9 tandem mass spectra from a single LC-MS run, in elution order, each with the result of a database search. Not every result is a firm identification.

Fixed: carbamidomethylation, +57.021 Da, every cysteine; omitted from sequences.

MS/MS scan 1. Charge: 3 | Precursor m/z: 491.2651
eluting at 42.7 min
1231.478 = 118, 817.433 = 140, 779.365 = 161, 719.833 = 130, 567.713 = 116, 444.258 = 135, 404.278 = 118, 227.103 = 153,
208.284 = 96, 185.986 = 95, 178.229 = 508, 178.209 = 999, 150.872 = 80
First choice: K[GG]KHFPEFPATR
Estimated confidence: 40%
Lower-ranked matches: KK[GG]HFPEFPATR, probability 20%
Localization is not certain.
Assignments (top candidate): 444.258: y4; 817.433: y7

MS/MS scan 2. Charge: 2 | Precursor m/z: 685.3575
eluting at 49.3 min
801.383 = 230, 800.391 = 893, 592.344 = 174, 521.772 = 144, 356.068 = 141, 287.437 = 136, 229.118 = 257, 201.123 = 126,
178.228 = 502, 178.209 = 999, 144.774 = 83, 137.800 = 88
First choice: DLVK[GG]PGDENLR
Estimated confidence: 90%
Assignments: 201.123: a2; 229.118: b2; 521.772: y8(2+); 800.391: y7

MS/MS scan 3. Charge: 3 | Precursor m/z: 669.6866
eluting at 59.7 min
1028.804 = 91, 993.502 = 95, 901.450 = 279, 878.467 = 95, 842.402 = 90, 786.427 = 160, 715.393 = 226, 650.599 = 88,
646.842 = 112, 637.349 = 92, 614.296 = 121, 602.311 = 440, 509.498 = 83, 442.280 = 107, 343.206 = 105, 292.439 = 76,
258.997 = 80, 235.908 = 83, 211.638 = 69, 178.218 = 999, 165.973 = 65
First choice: LGVHTK[GG]GADIDALCVAPR
Estimated confidence: 90%
Assignments: 343.206: y3; 442.280: y4; 602.311: y5; 646.842: b12(2+); 715.393: y6; 786.427: y7; 878.467: b8; 901.450: y8; 993.502: b9

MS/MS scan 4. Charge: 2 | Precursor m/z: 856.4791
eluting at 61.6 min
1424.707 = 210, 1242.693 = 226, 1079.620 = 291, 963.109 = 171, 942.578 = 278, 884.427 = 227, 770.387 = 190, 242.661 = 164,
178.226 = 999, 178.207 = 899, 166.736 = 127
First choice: IGAEVYHNLK[GG]NVIK
Estimated confidence: 85%
Assignments: 770.387: b7; 884.427: b8; 942.578: y7; 1079.620: y8; 1242.693: y9

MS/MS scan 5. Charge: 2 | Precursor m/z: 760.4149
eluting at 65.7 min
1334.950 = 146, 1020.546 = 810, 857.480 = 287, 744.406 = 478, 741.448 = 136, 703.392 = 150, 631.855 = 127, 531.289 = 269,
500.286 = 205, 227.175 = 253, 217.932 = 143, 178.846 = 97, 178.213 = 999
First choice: SGLK[GG]YINVGDLAR
Estimated confidence: 90%
Assignments: 500.286: b4; 531.289: y5; 631.855: y10(2+); 744.406: y7; 857.480: y8; 1020.546: y9

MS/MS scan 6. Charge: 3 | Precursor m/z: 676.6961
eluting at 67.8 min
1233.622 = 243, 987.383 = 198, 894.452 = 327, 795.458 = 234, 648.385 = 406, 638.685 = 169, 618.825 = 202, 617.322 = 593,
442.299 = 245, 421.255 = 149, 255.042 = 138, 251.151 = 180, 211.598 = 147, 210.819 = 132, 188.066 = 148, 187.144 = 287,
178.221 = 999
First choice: HLAVLNFPK[GG]YCEPVVK
Estimated confidence: 90%
Assignments: 251.151: b2; 421.255: b4; 442.299: y4; 617.322: y9(2+); 648.385: b6; 795.458: b7; 894.452: y7; 1233.622: y9

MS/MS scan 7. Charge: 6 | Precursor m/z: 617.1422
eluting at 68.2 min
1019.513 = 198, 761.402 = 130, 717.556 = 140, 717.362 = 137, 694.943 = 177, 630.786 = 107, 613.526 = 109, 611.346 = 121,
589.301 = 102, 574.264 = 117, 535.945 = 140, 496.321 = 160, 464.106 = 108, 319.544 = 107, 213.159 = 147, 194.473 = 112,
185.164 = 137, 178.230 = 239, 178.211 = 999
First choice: VLQHYQESDK[GG]GEELGPGNVQKEVSSSFDHVIK
Estimated confidence: 30%
Lower-ranked matches: VLQHYQESDKGEELGPGNVQK[GG]EVSSSFDHVIK, probability 30%
Localization is not certain.
Assignments (top candidate): 185.164: a2; 213.159: b2; 496.321: y4; 611.346: y5; 1019.513: y9

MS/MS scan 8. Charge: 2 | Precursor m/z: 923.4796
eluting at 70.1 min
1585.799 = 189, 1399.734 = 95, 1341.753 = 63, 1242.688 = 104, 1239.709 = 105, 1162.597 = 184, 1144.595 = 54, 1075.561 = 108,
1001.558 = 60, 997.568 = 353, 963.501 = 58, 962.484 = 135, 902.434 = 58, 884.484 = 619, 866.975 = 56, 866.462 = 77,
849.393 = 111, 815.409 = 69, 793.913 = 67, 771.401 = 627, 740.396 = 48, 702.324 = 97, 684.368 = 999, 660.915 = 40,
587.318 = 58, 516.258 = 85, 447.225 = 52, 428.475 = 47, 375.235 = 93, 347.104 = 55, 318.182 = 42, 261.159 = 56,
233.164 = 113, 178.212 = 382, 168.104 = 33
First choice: FIGECK[GG]ILSPPDISR
Estimated confidence: 99%
Assignments: 233.164: a2; 261.159: b2; 318.182: b3; 347.104: internal GEC; 375.235: y3; 447.225: b4; 516.258: internal CK[GG]I; 587.318: y5; 684.368: y6; 771.401: y7; 849.393: b6; 884.484: y8; 962.484: b7; 997.568: y9; 1075.561: b8; 1144.595: b9-H2O; 1162.597: b9; 1239.709: y10; 1399.734: y11; 1585.799: y13

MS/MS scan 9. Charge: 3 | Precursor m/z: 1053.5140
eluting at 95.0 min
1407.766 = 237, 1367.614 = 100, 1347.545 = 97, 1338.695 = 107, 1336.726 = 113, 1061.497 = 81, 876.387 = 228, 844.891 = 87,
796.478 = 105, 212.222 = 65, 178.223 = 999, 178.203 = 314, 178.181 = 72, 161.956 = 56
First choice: SLLVVHFWAPWAPQCAQM[Oxidation]NEVM[Oxidation]AELAK
Estimated confidence: 60%
Assignments: 796.478: b7; 876.387: y15(2+); 1061.497: b18-NH3(2+); 1336.726: b11; 1407.766: b12

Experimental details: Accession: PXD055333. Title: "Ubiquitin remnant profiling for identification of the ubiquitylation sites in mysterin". The sample under study is from Homo sapiens. Recorded for this sample: strain: HEK293T; material: cells; genotype: mysterin RING finger and RZ finger mutant (H4014N/H4509A) overexpression; extract: K-ε-GG ubiquitin remnant peptide enrichment. The digestion used trypsin. Spectra from Orbitrap Fusion Lumos, fragmentation method HCD.